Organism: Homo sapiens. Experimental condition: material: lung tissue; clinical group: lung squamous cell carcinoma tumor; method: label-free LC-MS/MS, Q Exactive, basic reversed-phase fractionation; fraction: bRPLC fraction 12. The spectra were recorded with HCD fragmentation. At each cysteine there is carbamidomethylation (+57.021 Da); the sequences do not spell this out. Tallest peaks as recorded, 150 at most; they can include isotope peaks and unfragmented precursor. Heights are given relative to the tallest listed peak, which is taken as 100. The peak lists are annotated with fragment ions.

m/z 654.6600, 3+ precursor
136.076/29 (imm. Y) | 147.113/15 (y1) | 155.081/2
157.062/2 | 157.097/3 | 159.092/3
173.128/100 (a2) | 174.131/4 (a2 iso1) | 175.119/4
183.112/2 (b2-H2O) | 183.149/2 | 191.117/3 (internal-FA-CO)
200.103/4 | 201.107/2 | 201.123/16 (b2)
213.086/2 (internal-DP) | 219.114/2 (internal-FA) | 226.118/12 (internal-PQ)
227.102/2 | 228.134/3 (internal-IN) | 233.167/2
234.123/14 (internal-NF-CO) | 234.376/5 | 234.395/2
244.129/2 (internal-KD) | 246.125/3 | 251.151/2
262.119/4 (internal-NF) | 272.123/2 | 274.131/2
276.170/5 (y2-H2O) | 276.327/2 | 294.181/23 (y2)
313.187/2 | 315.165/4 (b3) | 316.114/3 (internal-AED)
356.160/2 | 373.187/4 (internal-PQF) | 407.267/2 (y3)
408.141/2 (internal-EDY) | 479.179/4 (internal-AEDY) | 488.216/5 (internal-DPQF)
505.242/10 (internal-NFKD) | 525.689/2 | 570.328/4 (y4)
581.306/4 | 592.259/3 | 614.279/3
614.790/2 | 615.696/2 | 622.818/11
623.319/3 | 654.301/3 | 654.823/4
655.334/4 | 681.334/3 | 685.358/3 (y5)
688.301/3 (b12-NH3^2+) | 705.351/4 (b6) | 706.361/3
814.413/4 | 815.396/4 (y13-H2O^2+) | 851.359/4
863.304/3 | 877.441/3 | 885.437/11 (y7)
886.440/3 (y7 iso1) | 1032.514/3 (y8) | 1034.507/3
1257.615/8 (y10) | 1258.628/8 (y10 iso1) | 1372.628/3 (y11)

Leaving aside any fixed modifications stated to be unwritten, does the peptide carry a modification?
No modification to report.

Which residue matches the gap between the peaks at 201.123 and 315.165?
A residue mass of 114.043, that of asparagine (N), matches the observed gap of 114.042.

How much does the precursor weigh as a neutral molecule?
1960.958 Da, the result of (m/z minus 1.00728) times 3.

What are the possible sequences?
SINFKDPQFAEDYIFK, high, 99%

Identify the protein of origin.
5'-3' exoribonuclease 2 (XRN2, Q9H0D6), residues 752 to 767.

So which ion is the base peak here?
The m/z 173.128 peak is a2, meaning the first 2 residues (SI), charge 1+, minus CO.